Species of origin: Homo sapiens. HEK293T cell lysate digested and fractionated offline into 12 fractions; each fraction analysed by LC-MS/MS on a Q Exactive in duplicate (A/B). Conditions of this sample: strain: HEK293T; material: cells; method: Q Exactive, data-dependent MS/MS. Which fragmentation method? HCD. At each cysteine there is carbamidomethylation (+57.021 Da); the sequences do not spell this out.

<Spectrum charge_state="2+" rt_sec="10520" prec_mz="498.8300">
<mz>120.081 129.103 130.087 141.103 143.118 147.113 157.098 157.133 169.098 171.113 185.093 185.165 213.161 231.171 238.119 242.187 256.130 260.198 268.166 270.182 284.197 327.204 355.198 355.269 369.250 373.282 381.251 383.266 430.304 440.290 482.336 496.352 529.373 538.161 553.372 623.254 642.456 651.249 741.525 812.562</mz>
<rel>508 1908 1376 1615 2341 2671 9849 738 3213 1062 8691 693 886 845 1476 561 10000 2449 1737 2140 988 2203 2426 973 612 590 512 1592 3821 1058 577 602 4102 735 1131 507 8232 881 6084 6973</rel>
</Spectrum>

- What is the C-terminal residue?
  Lysine, written K.

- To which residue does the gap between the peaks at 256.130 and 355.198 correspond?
  Here the gap is 99.068, a match for valine (V) with its residue mass of 99.068.

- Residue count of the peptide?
  The peptide is 10 residues long.

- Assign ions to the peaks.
  129.103 y1-H2O | 130.087 y1-NH3 | 141.103 int(PA-CO) | 143.118 int(AV-CO) | 147.113 y1 | 157.098 a2 | 169.098 int(PA) | 171.113 int(AV) | 185.093 b2 | 185.165 int(VI-CO) | 213.161 int(VI) | 238.119 b3-H2O | 242.187 y2-H2O | 256.130 b3 | 260.198 y2 | 268.166 int(PAV) | 270.182 int(IVG) | 284.197 int(AVI) | 327.204 a4 | 355.198 b4 | 355.269 y3-H2O | 369.250 int(VIVG) | 373.282 y3 | 381.251 int(PAVI) | 383.266 int(AVIV) | 430.304 y4 | 529.373 y5 | 642.456 y6 | 741.525 y7 | 812.562 y8

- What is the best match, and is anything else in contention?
  SPAVIVGLLK
Reliability: fairly high, 90%
Not ruled out: none in contention

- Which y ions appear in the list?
  y1, y2, y3, y4, y5, y6, y7 and y8.

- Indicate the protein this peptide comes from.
  D-3-phosphoglycerate dehydrogenase (PHGDH, O43175), residues 371 to 380.

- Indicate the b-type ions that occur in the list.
  b2, b3 and b4.